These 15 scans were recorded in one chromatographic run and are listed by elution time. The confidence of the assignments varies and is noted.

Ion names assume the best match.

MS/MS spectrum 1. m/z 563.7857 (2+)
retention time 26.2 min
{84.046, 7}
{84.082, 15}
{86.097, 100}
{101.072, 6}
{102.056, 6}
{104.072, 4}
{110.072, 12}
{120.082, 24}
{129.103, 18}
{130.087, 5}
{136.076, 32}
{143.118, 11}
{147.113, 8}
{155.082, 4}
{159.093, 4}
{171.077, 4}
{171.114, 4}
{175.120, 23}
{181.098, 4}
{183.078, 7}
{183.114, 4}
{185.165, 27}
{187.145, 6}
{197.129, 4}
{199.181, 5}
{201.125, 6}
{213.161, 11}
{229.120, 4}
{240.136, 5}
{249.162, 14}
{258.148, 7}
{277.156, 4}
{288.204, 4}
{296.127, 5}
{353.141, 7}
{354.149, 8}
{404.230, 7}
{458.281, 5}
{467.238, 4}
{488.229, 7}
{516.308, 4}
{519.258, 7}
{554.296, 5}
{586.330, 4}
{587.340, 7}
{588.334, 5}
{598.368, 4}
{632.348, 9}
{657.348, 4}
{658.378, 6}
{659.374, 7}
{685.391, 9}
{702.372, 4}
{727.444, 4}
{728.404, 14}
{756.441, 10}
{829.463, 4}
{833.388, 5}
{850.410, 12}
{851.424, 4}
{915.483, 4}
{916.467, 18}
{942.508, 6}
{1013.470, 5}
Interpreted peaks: 84.046 imm. Q-NH3 | 86.097 imm. L/I | 101.072 imm. Q | 136.076 imm. Y | 159.093 imm. W | 175.120 y1 | 249.162 a2 | 277.156 b2 | 404.230 y3 | 467.238 a3 | 519.258 y4 | 632.348 y5 | 833.388 y6-NH3 | 850.410 y6 | 1013.470 y7
ID: LYW[Dioxidation]IDTQR
Confidence in the match: 75%

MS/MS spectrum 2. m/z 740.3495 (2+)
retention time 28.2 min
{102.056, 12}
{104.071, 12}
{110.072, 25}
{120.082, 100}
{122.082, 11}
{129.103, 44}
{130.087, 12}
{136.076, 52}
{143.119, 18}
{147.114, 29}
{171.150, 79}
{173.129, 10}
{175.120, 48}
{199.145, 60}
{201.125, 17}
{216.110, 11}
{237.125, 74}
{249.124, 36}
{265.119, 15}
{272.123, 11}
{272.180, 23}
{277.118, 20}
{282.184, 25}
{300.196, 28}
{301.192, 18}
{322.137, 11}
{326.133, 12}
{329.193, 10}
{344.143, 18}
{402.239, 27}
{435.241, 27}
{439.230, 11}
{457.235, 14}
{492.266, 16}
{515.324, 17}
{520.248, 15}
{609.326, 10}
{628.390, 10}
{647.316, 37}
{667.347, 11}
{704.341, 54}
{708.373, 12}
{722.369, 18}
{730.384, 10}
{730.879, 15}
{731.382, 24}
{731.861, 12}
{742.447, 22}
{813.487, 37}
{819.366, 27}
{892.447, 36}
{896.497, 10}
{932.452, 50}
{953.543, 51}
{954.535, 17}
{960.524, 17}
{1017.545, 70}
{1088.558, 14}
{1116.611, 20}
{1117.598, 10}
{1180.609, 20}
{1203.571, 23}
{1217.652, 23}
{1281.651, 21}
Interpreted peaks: 102.056 imm. E | 120.082 imm. F | 136.076 imm. Y | 175.120 y1 | 249.124 a2 | 277.118 b2 | 435.241 y3 | 704.341 y5 | 819.366 y6 | 932.452 y7 | 1088.558 y9 | 1203.571 y10
ID: FEDGVLDPD[Carbamidomethyl]YPR
Confidence in the match: 40%
Other candidates: FEDGVLD[Carbamidomethyl]PDYPR 30%
The fragments leave the site open.

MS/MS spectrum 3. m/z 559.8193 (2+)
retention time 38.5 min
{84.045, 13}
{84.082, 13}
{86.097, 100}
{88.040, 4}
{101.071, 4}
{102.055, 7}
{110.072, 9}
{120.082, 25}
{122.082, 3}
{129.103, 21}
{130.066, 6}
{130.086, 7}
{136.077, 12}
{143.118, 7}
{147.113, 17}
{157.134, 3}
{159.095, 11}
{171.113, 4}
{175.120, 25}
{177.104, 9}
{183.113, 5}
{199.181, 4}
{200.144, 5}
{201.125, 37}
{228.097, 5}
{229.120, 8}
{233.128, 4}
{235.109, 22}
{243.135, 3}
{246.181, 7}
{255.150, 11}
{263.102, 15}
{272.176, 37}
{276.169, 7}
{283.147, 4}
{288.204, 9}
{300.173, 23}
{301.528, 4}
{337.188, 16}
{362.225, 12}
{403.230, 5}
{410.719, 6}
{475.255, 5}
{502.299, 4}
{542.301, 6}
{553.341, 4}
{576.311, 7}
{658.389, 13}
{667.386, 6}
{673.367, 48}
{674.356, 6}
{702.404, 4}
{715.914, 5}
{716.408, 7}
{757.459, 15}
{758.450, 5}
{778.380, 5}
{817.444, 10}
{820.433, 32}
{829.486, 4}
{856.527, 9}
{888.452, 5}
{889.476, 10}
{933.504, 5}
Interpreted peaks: 86.097 imm. L/I | 88.040 a1 | 120.082 imm. F | 175.120 y1 | 235.109 a2 | 263.102 b2 | 403.230 y3 | 502.299 y4 | 658.389 y5 | 757.459 y6 | 829.486 b7 | 856.527 y7
ID: DFVVK[Formyl]VIDR
Confidence in the match: 70%

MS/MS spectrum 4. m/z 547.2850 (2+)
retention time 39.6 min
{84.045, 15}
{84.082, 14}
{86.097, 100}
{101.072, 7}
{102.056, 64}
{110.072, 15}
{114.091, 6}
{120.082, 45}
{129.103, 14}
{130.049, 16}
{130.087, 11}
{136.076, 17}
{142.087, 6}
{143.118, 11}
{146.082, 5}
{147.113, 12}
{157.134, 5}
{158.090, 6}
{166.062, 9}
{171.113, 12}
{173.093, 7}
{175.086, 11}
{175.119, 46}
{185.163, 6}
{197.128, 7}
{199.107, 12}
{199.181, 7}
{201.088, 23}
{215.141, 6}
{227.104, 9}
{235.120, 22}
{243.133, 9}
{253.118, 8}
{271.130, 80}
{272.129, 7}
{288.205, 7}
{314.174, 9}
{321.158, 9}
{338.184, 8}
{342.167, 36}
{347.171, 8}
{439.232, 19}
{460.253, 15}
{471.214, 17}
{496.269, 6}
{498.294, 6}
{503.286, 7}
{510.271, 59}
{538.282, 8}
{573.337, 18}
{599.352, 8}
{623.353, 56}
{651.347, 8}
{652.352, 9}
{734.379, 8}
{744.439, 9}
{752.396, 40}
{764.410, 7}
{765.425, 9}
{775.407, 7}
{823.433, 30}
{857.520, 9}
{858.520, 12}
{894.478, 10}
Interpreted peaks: 84.045 imm. E-H2O | 86.097 imm. L/I | 102.056 imm. E | 114.091 a1 | 136.076 imm. Y | 142.087 b1 | 173.093 int AT | 175.119 y1 | 201.088 int EA | 243.133 a2 | 253.118 b2-H2O | 271.130 b2 | 314.174 a3 | 321.158 y2-NH3 | 338.184 y2 | 342.167 b3 | 439.232 y3 | 471.214 b4 | 510.271 y4 | 538.282 parent-H2O++ | 623.353 y5 | 734.379 y6-H2O | 752.396 y6 | 823.433 y7
ID: [Formyl]-LEAEIATYR
Confidence in the match: 90%
Formula: C48H76N12O17
Monoisotopic mass: 1092.5451 Da
Error: +9.4 ppm
Backbone bonds with an ion: 8 of 8
Taxon: Homo sapiens

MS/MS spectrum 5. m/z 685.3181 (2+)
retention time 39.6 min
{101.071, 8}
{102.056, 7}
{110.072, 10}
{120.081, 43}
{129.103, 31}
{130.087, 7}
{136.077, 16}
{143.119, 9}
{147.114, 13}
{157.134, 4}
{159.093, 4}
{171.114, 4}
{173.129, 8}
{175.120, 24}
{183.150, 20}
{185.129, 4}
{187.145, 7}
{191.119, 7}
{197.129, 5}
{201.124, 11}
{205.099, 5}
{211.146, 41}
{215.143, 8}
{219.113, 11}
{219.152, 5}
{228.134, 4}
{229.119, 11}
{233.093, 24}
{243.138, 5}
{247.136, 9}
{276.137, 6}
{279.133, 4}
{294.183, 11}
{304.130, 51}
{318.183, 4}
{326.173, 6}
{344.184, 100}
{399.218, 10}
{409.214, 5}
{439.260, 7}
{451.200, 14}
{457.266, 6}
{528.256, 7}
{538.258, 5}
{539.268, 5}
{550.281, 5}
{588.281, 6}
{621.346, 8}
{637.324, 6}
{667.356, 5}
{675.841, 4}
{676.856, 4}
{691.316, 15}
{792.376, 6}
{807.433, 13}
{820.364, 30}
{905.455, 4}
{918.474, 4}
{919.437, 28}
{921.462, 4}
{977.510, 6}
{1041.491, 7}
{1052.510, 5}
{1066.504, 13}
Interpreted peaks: 102.056 imm. E | 110.072 imm. H | 120.081 imm. F | 136.077 imm. Y | 175.120 y1 | 205.099 a2 | 233.093 b2 | 276.137 a3 | 304.130 b3 | 318.183 int AFV | 399.218 y3 | 451.200 b4 | 528.256 y4 | 691.316 y5 | 820.364 y6 | 919.437 y7 | 1066.504 y8
ID: [Formyl]-GFAFVEYESHR
Confidence in the match: 85%
Formula: C63H84N16O19
Monoisotopic mass: 1368.6099 Da
Error: +8.6 ppm
Backbone bonds with an ion: 8 of 10

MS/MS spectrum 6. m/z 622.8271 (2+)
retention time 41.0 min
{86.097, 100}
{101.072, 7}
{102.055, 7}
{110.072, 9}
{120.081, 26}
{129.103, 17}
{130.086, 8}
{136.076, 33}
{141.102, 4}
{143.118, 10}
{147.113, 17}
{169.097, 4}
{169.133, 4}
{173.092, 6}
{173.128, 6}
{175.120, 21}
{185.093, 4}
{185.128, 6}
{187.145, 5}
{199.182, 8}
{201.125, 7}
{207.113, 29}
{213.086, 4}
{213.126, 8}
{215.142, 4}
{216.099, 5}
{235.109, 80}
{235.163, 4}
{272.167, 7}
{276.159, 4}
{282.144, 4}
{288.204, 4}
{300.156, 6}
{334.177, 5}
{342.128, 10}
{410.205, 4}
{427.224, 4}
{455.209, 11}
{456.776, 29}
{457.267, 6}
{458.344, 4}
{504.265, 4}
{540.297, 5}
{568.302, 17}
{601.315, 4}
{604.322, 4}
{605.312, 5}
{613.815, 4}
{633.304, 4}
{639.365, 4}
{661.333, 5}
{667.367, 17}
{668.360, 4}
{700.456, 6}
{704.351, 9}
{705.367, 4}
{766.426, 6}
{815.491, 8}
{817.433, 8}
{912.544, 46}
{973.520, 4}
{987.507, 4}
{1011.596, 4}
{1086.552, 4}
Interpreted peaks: 86.097 imm. L/I | 101.072 imm. Q | 102.055 imm. E | 129.103 y1-H2O | 130.086 y1-NH3 | 147.113 y1 | 185.128 a2 | 213.126 b2 | 276.159 y2 | 282.144 b3-H2O | 300.156 b3 | 410.205 b4-H2O | 504.265 y4 | 613.815 parent-H2O++ | 633.304 y5 | 704.351 y6 | 817.433 y7
ID: [Formyl]-ALSQLAEVEEK
Confidence in the match: 70%

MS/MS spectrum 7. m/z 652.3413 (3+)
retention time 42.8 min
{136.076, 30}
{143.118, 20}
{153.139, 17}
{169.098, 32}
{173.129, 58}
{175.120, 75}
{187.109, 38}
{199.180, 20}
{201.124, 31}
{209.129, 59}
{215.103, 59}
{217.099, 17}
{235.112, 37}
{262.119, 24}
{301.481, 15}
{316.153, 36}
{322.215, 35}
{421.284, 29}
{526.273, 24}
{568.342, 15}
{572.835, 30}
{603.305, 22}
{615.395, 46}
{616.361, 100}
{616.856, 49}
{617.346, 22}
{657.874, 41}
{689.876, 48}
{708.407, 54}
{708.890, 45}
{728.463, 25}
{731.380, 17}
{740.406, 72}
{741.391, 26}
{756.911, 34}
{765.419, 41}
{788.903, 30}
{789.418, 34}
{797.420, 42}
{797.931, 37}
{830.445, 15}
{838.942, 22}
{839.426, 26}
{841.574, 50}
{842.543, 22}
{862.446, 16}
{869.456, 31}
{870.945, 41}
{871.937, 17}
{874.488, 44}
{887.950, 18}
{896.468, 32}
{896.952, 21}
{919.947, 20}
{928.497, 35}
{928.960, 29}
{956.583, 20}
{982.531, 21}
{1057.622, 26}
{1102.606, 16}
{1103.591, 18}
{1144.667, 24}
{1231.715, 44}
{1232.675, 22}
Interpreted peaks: 175.120 y1 | 187.109 a2 | 215.103 b2 | 262.119 int FN | 421.284 y7++ | 572.835 y10++ | 615.395 y5 | 616.361 y11++ | 657.874 y12-CH4SO++ | 689.876 y12++ | 728.463 y6 | 731.380 y13-H2O++ | 740.406 y13++ | 765.419 y14-CH4SO++ | 788.903 y14-NH3++ | 797.420 y14++ | 841.574 y7 | 862.446 y15-NH3++ | 870.945 y15++ | 919.947 y16-NH3++ | 956.583 y8 | 1057.622 y9 | 1144.667 y10 | 1231.715 y11
ID: VDFNTM[Oxidation]SSTDLLNALK[Methyl]R
Confidence in the match: 85%
Formula: C83H139N23O29S
Monoisotopic mass: 1953.9830 Da
Error: +9.8 ppm
Backbone bonds with an ion: 12 of 16
Taxon: Homo sapiens

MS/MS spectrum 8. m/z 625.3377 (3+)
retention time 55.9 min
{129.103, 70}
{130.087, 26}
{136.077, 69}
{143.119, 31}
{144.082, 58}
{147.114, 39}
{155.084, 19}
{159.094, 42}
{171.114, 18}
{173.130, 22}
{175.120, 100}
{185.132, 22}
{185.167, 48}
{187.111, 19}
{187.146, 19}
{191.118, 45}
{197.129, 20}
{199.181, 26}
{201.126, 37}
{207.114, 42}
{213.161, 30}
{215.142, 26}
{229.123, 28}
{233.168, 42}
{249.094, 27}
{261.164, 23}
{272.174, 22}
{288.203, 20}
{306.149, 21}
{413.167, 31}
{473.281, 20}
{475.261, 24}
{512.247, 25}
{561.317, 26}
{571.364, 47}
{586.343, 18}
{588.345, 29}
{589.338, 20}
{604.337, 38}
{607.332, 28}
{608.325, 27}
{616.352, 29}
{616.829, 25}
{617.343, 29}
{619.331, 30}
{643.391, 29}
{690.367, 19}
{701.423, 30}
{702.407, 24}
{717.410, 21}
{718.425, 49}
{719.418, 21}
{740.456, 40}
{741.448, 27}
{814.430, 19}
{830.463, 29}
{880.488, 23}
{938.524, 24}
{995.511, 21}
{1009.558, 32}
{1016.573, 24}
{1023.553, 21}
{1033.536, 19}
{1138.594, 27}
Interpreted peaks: 175.120 y1 | 191.118 a2 | 473.281 y4 | 619.331 y12++ | 643.391 y6 | 740.456 y7 | 938.524 y9 | 1009.558 y10 | 1138.594 y11
ID: AFTGFIVEAD[Dehydrated]TPGIQIGR
Confidence in the match: 30%
Other candidates: AFTGFIVEADT[Dehydrated]PGIQIGR 5%
The fragments leave the site open.

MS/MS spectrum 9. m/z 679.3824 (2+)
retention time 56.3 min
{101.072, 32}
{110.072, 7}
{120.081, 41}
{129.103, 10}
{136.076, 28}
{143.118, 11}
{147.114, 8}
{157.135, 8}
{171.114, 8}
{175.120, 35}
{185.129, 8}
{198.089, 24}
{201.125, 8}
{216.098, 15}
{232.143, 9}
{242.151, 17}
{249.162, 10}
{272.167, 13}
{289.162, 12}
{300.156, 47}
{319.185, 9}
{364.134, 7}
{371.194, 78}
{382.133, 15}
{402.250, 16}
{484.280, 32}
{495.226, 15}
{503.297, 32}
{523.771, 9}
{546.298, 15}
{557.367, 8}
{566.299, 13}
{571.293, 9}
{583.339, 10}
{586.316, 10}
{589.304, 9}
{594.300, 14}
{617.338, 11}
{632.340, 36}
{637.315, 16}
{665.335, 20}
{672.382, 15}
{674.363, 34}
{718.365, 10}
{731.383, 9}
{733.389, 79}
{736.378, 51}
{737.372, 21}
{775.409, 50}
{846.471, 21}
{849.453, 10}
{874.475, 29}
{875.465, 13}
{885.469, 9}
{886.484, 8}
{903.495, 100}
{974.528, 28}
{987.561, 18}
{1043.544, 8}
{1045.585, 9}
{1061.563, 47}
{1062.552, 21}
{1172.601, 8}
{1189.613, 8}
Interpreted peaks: 175.120 y1 | 198.089 int AGS-H2O | 216.098 int AGS | 232.143 y2 | 300.156 b3 | 371.194 b4 | 402.250 y4 | 484.280 b5 | 546.298 y6 | 583.339 b6 | 617.338 y7 | 674.363 y8 | 775.409 y9 | 874.475 y10 | 987.561 y11
ID: [Formyl]-SALALVTGAGSGIGR
Confidence in the match: 85%
Formula: C57H100N18O20
Monoisotopic mass: 1356.7361 Da
Error: +10.4 ppm
Backbone bonds with an ion: 10 of 14
Taxon: Homo sapiens

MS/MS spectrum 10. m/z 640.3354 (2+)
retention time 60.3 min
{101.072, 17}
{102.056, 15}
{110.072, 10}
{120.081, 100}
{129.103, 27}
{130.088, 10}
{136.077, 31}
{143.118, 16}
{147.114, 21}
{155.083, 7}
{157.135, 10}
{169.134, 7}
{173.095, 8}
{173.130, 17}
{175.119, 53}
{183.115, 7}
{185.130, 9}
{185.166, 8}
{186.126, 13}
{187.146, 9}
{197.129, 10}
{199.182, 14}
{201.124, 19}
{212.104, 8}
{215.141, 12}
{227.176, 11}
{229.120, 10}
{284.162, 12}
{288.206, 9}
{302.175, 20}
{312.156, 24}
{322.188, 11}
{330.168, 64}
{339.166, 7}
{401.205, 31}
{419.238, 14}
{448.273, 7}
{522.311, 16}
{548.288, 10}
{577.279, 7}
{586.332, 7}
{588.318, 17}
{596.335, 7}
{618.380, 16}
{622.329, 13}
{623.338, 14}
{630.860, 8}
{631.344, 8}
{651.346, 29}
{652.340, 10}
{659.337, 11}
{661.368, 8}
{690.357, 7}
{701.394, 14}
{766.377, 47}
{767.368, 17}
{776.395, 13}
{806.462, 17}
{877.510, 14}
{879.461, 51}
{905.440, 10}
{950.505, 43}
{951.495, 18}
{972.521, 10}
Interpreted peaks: 102.056 a1 | 120.081 imm. F | 157.135 int LA-CO | 173.130 int SL-CO | 175.119 y1 | 183.115 int SL-H2O | 185.130 int LA | 201.124 int SL | 229.120 int LD | 302.175 a3 | 312.156 b3-H2O | 322.188 y2 | 330.168 b3 | 401.205 b4 | 522.311 y4 | 651.346 y5 | 766.377 y6 | 879.461 y7 | 950.505 y8
ID: [Formyl]-TSLALDESLFR
Confidence in the match: 85%
Formula: C56H90N14O20
Monoisotopic mass: 1278.6456 Da
Error: +8.3 ppm
Backbone bonds with an ion: 7 of 10

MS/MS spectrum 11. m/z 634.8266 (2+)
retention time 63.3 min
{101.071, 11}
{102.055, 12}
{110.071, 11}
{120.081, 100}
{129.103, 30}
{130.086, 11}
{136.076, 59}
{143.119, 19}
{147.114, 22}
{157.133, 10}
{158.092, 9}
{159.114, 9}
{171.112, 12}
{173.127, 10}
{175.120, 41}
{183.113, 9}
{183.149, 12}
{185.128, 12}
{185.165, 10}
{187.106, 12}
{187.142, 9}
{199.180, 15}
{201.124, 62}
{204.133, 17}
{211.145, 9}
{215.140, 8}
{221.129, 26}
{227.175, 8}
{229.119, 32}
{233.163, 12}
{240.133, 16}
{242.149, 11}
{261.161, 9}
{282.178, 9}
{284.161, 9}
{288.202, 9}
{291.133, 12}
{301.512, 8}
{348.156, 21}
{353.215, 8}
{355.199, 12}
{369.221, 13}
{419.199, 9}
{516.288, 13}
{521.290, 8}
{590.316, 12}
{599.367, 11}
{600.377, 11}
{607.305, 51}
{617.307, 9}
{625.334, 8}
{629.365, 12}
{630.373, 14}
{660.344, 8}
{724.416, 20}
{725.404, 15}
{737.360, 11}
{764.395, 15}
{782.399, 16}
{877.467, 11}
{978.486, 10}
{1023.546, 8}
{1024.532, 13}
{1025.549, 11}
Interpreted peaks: 129.103 y1-H2O | 130.086 y1-NH3 | 136.076 imm. Y | 147.114 y1 | 187.106 y2-NH3 | 204.133 y2 | 291.133 b2 | 348.156 b3 | 419.199 b4 | 737.360 y6
ID: [Formyl]-VYGALM[Oxidation]WSLGK
Confidence in the match: 70%

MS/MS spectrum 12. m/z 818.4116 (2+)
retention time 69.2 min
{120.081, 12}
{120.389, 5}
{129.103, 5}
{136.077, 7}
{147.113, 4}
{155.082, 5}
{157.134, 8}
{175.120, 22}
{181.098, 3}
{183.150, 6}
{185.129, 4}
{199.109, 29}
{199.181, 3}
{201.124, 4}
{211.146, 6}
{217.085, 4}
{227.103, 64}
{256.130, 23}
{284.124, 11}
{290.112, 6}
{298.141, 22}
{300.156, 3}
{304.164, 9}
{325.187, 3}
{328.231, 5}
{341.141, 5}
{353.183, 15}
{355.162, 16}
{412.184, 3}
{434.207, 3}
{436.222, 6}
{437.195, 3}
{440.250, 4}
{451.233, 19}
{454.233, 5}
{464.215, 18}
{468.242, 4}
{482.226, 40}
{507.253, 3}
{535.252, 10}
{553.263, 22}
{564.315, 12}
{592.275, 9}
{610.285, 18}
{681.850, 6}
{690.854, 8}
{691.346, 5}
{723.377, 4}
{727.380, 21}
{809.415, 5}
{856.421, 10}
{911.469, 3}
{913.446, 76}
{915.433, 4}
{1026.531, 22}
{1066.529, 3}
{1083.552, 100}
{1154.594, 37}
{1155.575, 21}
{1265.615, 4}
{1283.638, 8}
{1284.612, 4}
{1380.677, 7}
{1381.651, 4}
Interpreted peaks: 120.081 imm. F | 136.077 imm. Y | 155.082 int GP | 175.120 y1 | 181.098 b2-H2O | 199.109 b2 | 227.103 int PE | 256.130 b3 | 284.124 int GPE | 298.141 int PEA | 300.156 int LGE | 304.164 y2 | 325.187 a4 | 353.183 b4 | 355.162 int GPEA | 434.207 y3-NH3 | 451.233 y3 | 454.233 a5 | 464.215 b5-H2O | 482.226 b5 | 535.252 b6-H2O | 553.263 b6 | 564.315 y4 | 592.275 b7-H2O | 610.285 b7 | 681.850 y12-H2O++ | 690.854 y12++ | 723.377 b8 | 727.380 y5 | 856.421 y6 | 913.446 y7 | 1026.531 y8 | 1066.529 y9-NH3 | 1083.552 y9 | 1154.594 y10 | 1265.615 y11-H2O | 1283.638 y11 | 1380.677 y12
ID: [Formyl]-LGGPEAGLGEYLFER
Confidence in the match: 85%
Formula: C74H110N18O24
Monoisotopic mass: 1634.7940 Da
Error: +8.9 ppm
Backbone bonds with an ion: 13 of 14
Taxon: Homo sapiens

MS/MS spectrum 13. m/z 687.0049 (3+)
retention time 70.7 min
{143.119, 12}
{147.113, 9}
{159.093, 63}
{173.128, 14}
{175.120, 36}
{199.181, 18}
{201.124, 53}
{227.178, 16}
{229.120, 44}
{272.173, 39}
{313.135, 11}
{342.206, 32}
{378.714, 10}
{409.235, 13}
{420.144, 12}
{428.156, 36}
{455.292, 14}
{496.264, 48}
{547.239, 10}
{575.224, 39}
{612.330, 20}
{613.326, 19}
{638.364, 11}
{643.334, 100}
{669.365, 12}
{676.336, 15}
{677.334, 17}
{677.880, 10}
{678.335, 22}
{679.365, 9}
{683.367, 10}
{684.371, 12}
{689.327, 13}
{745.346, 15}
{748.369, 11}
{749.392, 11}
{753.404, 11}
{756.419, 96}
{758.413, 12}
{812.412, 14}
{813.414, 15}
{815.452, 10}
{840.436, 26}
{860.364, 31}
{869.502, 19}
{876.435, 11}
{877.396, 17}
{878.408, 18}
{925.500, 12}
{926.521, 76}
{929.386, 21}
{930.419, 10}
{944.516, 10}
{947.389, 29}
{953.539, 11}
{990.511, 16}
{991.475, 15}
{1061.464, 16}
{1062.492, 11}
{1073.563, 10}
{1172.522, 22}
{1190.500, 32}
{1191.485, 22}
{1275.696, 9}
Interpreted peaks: 159.093 imm. W | 175.120 y1 | 199.181 int IL-CO | 227.178 int IL | 272.173 y2 | 313.135 b2 | 378.714 y6++ | 409.235 y3 | 428.156 b3 | 496.264 y4 | 575.224 b4 | 643.334 y5 | 677.334 y12-H2O++ | 756.419 y6 | 860.364 b7 | 869.502 y7 | 926.521 y8 | 929.386 b8-H2O | 947.389 b8 | 1190.500 b10
ID: [Formyl]-FHDFLGDSWGILFSHPR
Confidence in the match: 85%
Formula: C98H131N25O25
Monoisotopic mass: 2057.9748 Da
Error: +8.8 ppm
Backbone bonds with an ion: 13 of 16
Taxon: Homo sapiens

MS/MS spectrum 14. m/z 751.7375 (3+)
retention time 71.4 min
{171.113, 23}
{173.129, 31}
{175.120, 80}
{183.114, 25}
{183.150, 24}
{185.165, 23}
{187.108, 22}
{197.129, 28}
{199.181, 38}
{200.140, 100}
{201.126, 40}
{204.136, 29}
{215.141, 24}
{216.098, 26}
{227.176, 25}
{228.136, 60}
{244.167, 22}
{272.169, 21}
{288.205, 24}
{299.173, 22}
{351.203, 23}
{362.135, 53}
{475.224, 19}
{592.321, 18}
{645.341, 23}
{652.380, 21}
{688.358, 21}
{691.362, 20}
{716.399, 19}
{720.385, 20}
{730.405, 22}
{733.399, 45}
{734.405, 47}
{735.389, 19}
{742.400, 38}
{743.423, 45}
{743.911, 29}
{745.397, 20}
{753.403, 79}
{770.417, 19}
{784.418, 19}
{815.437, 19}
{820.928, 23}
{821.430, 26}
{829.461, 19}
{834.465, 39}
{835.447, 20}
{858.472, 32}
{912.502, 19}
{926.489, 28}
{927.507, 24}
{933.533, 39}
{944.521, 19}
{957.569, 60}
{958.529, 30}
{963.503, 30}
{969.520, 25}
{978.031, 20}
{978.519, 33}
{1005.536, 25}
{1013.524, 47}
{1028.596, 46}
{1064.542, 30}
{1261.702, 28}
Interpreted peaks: 187.108 y2-NH3 | 200.140 a2 | 204.136 y2 | 228.136 b2 | 299.173 b3 | 351.203 y3 | 735.389 b13++ | 770.417 y13++ | 784.418 y7 | 820.928 y14++ | 821.430 y14++ isotope | 835.447 b15-H2O++ | 912.502 y8 | 969.520 y17-NH3++ | 978.031 y17++ | 1013.524 y18++
ID: NLANTVTEEILE[Methyl]KAFSQFGK
Confidence in the match: 10%
Other candidates: NLANTVTE[Methyl]EILEKAFSQFGK 10%; NLANTVTEE[Methyl]ILEKAFSQFGK 10%
The fragments leave the site open.

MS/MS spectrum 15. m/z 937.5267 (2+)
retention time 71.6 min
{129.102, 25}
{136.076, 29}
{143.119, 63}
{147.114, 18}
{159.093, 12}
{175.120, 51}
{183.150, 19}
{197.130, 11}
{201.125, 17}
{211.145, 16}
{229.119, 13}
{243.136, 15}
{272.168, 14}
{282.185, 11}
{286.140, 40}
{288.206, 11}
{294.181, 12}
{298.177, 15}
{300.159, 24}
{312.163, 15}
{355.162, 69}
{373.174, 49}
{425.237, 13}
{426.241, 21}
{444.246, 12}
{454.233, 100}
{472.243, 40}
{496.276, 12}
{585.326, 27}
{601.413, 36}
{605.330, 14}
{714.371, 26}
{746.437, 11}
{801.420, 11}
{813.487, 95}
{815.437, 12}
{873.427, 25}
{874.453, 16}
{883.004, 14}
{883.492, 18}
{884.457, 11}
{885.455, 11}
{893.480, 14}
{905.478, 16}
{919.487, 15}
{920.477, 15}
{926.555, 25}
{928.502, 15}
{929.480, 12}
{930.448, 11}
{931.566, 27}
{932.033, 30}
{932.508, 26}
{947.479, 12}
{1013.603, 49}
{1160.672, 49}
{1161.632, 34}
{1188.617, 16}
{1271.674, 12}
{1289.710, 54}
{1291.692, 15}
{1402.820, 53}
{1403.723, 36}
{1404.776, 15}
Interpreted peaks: 143.119 a1 | 175.120 y1 | 183.150 int IP-CO | 201.125 int SI | 211.145 int IP | 243.136 int IE | 286.140 b2 | 288.206 y2 | 298.177 int SIP | 355.162 b3-H2O | 373.174 b3 | 444.246 a4 | 454.233 b4-H2O | 472.243 b4 | 585.326 b5 | 601.413 y5 | 714.371 b6 | 813.487 y7 | 1013.603 y9 | 1160.672 y10 | 1289.710 y11
ID: [Carbamidomethyl]-LDSVIEFSIPDSLLIR
Confidence in the match: 70%

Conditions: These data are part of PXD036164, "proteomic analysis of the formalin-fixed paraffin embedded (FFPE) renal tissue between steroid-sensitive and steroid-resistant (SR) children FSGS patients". Source species: Homo sapiens. Recorded for this sample: material: kidney biopsy, formalin-fixed paraffin-embedded; clinical group: focal segmental glomerulosclerosis (children). Protease for the digest: trypsin. For these measurements the instrument was Q Exactive HF and fragmentation was done by HCD.